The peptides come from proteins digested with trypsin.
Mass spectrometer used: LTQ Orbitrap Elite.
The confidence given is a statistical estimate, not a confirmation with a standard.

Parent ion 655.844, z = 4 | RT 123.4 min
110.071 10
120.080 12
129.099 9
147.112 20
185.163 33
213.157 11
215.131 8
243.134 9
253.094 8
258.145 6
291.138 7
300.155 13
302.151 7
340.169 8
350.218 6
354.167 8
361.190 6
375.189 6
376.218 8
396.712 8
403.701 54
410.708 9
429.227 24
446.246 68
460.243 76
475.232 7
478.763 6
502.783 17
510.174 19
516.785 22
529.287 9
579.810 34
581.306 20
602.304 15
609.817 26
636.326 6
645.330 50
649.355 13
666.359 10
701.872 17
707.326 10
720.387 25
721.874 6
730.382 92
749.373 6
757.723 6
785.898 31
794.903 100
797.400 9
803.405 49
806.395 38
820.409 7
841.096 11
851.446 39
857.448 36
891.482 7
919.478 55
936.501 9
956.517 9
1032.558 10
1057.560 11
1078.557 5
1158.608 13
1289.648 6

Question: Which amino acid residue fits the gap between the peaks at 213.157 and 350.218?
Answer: The gap equals 137.061 and corresponds to histidine (H), which has a residue mass of 137.059.

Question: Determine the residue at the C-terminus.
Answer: That is lysine (K).

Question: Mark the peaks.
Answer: y1 +K 147.112, y3 +TQ 376.218, y6 +TTA 649.355, y7 +A 720.387, y8 +H 857.448, y8++ 429.227, y9 +V 956.517, y9++ 478.763, y10 +T 1057.560, y10++ 529.287, y11 +T 1158.608, y11++ 579.810, y12 +M 1289.648, y12++ 645.330, y13++ +L 701.872, y14++ +G 730.382, y15++ +E 794.903, y16++ +I 851.446, y18++ +GI 936.501, y20++ +HF 1078.557, y21+++ +D 757.723, y22+++ +H 803.405, y23+++ +I 841.096, b2 +VI 213.157, b3 +H 350.218, b5 +DH 602.304, b6 +F 749.373, b6++ 375.189, b7 +G 806.395, b7++ 403.701, b8 +I 919.478, b8++ 460.243, b9 +I 1032.558, b9++ 516.785, b10++ +E 581.306, b11++ +G 609.817, b12++ +L 666.359, y2-NH3 258.145, y12-H2O++ 636.326, y14-NH3++ 721.874, y15-H2O++ 785.898, a2 185.163, a8 891.482, internal IE 243.134, internal HD 253.094, internal IEG 300.155, internal GLM 302.151, H immonium 110.071, F immonium 120.080

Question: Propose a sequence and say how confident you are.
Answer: VIHDHFGIIEGLMTTVHATTATQK
How sure: near certain

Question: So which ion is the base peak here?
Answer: The signal at m/z 794.903 corresponds to y15++, namely the last 15 residues (EGLMTTVHATTATQK), charge 2+.